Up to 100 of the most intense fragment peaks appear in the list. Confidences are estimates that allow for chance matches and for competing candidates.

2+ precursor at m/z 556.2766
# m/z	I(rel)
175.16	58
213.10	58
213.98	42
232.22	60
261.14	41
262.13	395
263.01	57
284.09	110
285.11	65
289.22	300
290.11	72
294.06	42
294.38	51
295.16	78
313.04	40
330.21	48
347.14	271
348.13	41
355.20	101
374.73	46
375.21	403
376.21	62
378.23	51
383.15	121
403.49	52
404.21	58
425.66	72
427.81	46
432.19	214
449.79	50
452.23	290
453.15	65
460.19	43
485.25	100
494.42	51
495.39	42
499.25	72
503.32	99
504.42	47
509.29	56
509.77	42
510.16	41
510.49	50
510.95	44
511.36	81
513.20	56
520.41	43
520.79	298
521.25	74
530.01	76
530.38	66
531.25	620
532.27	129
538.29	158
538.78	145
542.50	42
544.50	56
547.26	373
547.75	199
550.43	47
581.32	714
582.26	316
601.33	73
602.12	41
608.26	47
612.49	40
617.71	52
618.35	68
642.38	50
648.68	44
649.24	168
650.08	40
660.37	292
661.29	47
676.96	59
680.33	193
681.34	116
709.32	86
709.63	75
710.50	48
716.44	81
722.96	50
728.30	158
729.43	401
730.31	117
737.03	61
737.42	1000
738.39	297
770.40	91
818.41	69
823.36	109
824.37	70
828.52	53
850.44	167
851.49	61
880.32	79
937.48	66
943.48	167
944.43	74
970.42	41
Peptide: GGFLGVEYGGR, 99%
Modified residues: none
Error: -6.4 ppm
Share of listed intensity explained: 55%
Organism: Prymnesium parvum
Identified fragments:
- y1, 175.16
- y2, 232.22
- b3, 262.13
- y3, 289.22
- a4, 347.14
- b4, 375.21
- b4 M+1, 376.21
- b5, 432.19
- y4, 452.23
- y4 M+1, 453.15
- a6, 503.32
- b6-H2O, 513.20
- b6, 531.25
- b6 M+1, 532.27
- precursor-H2O++, 547.26
- y5, 581.32
- y5 M+1, 582.26
- b7-H2O, 642.38
- b7, 660.37
- b7 M+1, 661.29
- y6, 680.33
- y7, 737.42
- y7 M+1, 738.39
- b8, 823.36
- b8 M+1, 824.37
- y8, 850.44
- y8 M+1, 851.49
- b10, 937.48

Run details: Sample organism: Prymnesium parvum. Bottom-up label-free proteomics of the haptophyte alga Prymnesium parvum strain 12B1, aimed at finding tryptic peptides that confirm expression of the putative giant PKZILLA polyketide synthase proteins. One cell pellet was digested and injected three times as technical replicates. Sample conditions: strain: 12B1; material: lyophilized cell pellet; extract: tryptic peptides (urea/SDS lysate). The sample was digested using trypsin. Run on Orbitrap Fusion, fragmented with CID. Expect fragment mass errors of up to 0.5 m/z.